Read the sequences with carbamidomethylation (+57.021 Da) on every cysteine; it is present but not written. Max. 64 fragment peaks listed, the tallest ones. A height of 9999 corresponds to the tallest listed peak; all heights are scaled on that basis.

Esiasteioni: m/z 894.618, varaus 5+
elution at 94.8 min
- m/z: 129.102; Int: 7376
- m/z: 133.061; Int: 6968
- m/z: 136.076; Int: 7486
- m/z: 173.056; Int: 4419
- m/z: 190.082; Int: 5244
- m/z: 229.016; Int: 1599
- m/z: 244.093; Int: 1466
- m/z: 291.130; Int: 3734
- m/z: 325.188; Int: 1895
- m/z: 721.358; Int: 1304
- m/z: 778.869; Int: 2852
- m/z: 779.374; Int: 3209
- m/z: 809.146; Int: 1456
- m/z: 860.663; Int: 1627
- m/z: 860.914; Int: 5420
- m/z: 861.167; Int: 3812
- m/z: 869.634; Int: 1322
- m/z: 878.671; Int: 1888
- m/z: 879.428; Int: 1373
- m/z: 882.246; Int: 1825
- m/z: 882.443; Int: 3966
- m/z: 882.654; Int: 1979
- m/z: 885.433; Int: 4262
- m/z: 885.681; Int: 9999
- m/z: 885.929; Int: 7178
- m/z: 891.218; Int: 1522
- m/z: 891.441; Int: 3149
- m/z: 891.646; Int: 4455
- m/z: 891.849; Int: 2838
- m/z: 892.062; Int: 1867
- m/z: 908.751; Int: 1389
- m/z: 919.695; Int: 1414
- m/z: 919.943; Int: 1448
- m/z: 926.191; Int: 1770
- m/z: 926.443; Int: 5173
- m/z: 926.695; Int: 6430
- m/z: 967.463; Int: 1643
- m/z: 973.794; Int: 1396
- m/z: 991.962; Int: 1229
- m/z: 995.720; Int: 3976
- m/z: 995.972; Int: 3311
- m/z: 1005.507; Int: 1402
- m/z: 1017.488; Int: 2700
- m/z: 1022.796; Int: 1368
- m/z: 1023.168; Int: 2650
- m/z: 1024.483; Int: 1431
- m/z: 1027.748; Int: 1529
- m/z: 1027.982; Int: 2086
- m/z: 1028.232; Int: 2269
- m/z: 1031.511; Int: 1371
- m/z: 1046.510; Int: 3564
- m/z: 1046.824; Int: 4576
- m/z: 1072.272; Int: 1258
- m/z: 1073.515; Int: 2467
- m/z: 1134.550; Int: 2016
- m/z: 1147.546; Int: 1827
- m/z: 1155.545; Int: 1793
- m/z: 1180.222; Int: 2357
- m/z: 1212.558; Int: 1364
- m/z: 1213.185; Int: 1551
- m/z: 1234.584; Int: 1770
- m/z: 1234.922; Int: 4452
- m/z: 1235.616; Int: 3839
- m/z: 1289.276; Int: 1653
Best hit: KFWEVISDEHGIDPTGSYHGDSDLQLERINVYYNEATGN, probability 0.60; else something unlisted, probability 0.40
Identified fragments: 133.06 [y1] | 190.08 [y2] | 291.13 [y3] | 1155.55 [y31+++] | 1005.51 [b8] | 1134.55 [b9] | 721.36 [b12++] | 778.87 [b13++] | 1180.22 [b31+++] | 1234.58 [b32+++] | 173.06 [y2-NH3] | 891.22 [prec-NH3^5] | 136.08 [imm. Y] | 779.37 [b13++ 13C] | 1234.92 [b32+++ 13C]

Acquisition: Sample source (organism): Homo sapiens. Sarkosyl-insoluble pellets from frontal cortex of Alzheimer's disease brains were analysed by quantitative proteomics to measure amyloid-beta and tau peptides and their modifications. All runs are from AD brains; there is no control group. Recorded for this sample: material: frontal cortex; clinical group: Alzheimer's disease. Protein digestion was performed with Lys-N. Instrument = Orbitrap Eclipse; fragmentation = HCD.